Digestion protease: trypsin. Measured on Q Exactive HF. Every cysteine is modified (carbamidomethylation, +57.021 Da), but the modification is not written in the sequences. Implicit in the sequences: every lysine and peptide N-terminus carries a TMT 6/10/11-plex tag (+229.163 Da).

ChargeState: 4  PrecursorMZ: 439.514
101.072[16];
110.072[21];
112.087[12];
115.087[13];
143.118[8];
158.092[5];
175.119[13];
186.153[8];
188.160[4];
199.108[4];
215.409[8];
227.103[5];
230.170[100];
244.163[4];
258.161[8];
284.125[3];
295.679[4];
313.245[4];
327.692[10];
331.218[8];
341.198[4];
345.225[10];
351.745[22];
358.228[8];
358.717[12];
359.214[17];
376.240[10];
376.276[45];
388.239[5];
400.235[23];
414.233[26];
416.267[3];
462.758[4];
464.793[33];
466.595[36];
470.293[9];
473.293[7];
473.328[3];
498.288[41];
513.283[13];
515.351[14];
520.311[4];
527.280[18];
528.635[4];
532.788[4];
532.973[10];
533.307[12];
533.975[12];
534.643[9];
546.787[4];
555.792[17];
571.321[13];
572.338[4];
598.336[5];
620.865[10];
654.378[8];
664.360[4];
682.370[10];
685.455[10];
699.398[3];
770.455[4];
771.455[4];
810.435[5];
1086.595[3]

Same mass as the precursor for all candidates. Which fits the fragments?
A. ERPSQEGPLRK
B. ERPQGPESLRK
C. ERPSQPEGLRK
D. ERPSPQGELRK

Answer: C

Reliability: 99%
Assigned peaks: 101.072: Q immonium, 112.087: R-NH3 immonium, 230.170: tag ion, 258.161: b2(2+), 284.125: internal PEG, 331.218: a1, 341.198: b4-H2O(2+), 351.745: y4(2+), 359.214: b1, 376.276: y1, 414.233: b5(2+), 416.267: y5(2+), 462.758: b6(2+), 464.793: y6(2+), 498.288: b2-NH3, 515.351: y2-NH3, 520.311: y7-NH3(2+), 527.280: b7(2+), 546.787: b8-H2O(2+), 555.792: b8(2+), 572.338: y8(2+), 620.865: y9(2+), 682.370: b4-NH3, 685.455: y4-NH3, 699.398: b4, 810.435: b5-NH3